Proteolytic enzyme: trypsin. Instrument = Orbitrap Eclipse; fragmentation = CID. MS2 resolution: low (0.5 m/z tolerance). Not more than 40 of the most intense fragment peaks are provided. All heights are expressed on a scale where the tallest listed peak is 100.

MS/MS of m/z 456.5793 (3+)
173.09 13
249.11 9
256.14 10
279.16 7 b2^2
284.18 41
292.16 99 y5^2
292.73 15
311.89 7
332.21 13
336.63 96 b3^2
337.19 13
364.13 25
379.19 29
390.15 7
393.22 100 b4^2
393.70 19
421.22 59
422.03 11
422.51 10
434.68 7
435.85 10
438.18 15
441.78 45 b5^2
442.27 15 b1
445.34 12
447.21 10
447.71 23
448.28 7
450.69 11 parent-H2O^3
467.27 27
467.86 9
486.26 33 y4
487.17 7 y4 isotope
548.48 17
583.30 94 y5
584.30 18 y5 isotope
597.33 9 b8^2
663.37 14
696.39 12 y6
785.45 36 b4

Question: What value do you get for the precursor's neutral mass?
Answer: A neutral mass of 1366.716 Da follows from (m/z − 1.00728) × 3.

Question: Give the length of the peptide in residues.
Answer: The peptide has 9 residues.

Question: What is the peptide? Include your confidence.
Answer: [+304.2071]-HDDLPPVDR
Confidence in the match: 99%